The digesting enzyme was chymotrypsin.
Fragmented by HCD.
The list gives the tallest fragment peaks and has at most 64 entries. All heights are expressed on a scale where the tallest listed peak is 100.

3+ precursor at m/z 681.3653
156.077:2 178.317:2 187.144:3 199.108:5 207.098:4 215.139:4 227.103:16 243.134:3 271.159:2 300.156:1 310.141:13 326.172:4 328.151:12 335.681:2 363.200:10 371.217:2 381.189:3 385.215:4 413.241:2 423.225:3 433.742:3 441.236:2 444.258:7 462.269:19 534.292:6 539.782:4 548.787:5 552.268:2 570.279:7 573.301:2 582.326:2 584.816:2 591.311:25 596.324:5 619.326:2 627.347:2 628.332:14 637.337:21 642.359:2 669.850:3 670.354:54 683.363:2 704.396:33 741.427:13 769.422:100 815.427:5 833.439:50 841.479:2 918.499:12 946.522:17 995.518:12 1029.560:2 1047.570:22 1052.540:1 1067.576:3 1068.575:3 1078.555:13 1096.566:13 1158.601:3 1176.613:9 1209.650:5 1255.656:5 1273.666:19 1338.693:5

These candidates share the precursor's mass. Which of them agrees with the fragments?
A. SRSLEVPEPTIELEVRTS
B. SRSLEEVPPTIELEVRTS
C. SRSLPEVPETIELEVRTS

Candidate C.

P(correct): 99%
Interpreted peaks: 207.098: y2+, 363.200: y3+, 462.269: y4+, 591.311: y5+, 704.396: y6+, 833.439: y7+, 946.522: y8+, 1047.570: y9+, 1176.613: y10+, 1273.666: y11+, 637.337: y11++, 444.258: b4+, 271.159: b5++, 670.354: b6+, 335.681: b6++, 769.422: b7+, 385.215: b7++, 433.742: b8++, 995.518: b9+, 1096.566: b10+, 548.787: b10++, 1209.650: b11+, 1338.693: b12+, 669.850: b12++, 918.499: b16++, 573.301: y5-H2O+, 815.427: y7-H2O+, 1029.560: y9-H2O+, 1158.601: y10-H2O+, 1255.656: y11-H2O+, 628.332: y11-H2O++, 1078.555: b10-H2O+, 539.782: b10-H2O++, 596.324: b11-H2O++, 642.359: a6+, 741.427: a7+, 1068.575: a10+, 187.144: internal-TI-CO, 199.108: internal-PE-CO, 215.139: internal-TI, 227.103: internal-PE, 243.134: internal-IE, 310.141: internal-PET-H2O, 326.172: internal-PEV, 328.151: internal-PET, 423.225: internal-PEVP, 441.236: internal-PETI, 552.268: internal-PEVPE, 570.279: internal-PETIE, 683.363: internal-PETIEL